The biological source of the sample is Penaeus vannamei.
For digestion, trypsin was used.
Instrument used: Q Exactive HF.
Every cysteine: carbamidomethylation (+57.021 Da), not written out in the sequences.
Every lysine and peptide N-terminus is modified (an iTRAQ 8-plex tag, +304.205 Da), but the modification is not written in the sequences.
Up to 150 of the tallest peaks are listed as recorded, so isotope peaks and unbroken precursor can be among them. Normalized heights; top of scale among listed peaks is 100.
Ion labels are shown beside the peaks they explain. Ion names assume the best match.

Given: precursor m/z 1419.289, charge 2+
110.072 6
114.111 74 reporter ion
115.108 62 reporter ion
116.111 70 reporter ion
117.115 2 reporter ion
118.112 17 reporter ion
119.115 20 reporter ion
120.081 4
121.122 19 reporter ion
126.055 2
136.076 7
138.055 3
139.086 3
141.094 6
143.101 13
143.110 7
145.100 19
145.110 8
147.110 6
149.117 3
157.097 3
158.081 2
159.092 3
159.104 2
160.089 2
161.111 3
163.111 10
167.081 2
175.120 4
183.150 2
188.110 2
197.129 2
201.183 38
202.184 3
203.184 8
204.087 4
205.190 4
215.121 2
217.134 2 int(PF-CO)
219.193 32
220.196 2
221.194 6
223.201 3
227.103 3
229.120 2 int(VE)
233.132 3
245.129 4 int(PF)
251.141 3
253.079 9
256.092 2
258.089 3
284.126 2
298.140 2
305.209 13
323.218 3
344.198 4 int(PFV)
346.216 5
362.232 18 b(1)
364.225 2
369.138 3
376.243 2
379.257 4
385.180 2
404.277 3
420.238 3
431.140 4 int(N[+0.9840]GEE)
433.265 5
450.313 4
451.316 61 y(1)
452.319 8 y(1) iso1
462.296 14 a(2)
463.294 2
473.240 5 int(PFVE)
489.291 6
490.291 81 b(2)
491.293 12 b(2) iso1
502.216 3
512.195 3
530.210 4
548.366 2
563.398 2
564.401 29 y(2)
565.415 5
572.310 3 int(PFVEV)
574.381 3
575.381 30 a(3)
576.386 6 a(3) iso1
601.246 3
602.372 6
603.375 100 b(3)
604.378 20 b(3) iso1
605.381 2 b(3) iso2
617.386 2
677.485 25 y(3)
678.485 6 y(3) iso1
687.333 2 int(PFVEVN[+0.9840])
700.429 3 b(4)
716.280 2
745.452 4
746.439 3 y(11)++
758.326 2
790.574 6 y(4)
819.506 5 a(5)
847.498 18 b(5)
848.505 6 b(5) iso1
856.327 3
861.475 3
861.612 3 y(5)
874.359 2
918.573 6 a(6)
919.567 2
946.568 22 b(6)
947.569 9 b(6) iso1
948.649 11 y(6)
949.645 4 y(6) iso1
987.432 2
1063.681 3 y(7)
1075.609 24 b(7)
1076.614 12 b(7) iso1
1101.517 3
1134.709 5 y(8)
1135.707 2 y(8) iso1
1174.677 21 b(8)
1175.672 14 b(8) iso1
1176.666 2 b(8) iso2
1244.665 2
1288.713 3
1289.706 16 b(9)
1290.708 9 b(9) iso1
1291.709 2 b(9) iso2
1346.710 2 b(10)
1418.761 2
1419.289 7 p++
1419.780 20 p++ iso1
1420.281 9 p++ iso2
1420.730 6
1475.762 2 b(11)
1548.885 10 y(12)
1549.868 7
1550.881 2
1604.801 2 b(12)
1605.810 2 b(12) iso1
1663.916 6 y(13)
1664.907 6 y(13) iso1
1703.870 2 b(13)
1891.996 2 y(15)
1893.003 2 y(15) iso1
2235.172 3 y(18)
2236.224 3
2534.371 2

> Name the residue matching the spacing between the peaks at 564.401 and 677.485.
Observed difference: 113.084. Matching residue: leucine or isoleucine (L/I). Residue mass: 113.084.

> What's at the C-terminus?
K, that is, lysine.

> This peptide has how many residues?
It contains 21 residues.

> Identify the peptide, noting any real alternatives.
- GQLPFVEVN[+0.9840]GEEVADSAIIIK - 98%

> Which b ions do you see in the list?
b1, b2, b3, b4, b5, b6, b7, b8, b9, b10, b11, b12 and b13.